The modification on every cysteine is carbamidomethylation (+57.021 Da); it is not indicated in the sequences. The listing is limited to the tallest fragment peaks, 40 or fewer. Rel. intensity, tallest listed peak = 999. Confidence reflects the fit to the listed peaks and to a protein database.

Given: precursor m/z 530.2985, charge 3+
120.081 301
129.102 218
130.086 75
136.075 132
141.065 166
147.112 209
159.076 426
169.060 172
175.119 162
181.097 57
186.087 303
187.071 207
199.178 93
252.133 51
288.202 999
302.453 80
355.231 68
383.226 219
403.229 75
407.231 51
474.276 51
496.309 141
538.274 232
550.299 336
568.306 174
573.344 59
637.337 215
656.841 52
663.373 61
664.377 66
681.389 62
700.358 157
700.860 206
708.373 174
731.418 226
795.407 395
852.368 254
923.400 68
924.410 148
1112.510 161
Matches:
  ANPTALLLSAVMM(ox)LK - 0.95
Matched intensity: 43%; Source protein: Isocitrate dehydrogenase [NAD] subunit, mitochondrial (100115212, A0A7M7Q8T7); Residues: 310-324; Stretches of unproven order: A1-N2, P3-L6, M13-L14
Peak assignments:
120.081 301 ?
129.102 218 y1-H2O
130.086 75 y1-NH3
136.075 132 ?
141.065 166 ?
147.112 209 y1
159.076 426 ?
169.060 172 b2-NH3
175.119 162 ?
181.097 57 ?
186.087 303 b2
187.071 207 ?
199.178 93 ?
252.133 51 ?
288.202 999 ?
302.453 80 ?
355.231 68 ?
383.226 219 internal-PTAL
403.229 75 ?
407.231 51 y3
474.276 51 y4-CH4SO
496.309 141 internal-PTALL
538.274 232 y4
550.299 336 b6-H2O
568.306 174 b6
573.344 59 y5-CH4SO
637.337 215 y5
656.841 52 ?
663.373 61 b7-H2O
664.377 66 ?
681.389 62 b7
700.358 157 ?
700.860 206 ?
708.373 174 y6
731.418 226 ?
795.407 395 y7
852.368 254 ?
923.400 68 ?
924.410 148 ?
1112.510 161 ?

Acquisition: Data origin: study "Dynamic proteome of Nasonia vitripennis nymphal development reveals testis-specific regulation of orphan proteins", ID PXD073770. Sample organism: Nasonia vitripennis. Proteolytic enzyme: trypsin. The instrument in this experiment was Q Exactive HF.